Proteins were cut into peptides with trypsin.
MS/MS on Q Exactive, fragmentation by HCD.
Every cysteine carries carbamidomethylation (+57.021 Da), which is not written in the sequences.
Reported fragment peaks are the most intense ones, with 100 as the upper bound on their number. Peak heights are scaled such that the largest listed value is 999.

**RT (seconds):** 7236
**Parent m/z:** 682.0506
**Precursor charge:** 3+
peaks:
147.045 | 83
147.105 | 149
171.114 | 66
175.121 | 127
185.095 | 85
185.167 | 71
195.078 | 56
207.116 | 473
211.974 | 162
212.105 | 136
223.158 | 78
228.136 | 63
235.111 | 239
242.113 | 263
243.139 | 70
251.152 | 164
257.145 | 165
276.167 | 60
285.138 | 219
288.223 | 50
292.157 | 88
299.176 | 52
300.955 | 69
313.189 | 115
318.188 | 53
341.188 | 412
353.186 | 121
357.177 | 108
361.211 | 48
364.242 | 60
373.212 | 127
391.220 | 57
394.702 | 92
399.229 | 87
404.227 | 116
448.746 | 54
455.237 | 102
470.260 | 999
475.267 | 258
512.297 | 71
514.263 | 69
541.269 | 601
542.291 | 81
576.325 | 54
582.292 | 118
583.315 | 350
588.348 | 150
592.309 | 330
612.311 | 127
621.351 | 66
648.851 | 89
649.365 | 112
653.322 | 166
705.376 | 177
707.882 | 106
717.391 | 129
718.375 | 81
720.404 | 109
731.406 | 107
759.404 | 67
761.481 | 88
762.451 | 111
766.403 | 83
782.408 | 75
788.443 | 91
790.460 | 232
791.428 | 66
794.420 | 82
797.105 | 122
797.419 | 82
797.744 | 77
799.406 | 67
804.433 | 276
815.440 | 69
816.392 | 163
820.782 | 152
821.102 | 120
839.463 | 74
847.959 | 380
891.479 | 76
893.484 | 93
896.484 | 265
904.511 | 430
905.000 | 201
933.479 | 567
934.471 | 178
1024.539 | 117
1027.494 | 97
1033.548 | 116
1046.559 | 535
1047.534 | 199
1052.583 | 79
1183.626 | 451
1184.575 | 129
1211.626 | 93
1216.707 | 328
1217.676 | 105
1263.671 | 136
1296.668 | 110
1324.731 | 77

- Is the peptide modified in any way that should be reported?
  No, none.

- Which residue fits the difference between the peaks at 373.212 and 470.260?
  Gap of 97.048 observed, consistent with residue mass 97.053 for proline (P).

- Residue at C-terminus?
  Lysine, written K.

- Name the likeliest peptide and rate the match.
  HFAVQVVDMLALHLPPEK
Reliability: 0.99
Could also be: nothing close

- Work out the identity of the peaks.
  {"285.138": "b2+", "292.157": "b5++", "373.212": "y3+", "391.220": "b7++", "455.237": "b4+", "470.260": "y4+", "514.263": "b9++", "720.404": "y6+", "731.406": "y13++", "904.511": "y8+", "1027.494": "b9+", "1183.626": "a11+", "1211.626": "b11+", "1263.671": "y11+", "1324.731": "b12+"}

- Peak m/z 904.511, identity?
  m/z: 904.511 | Ion: y8+ | Description: the last 8 residues (ALHLPPEK), charge 1+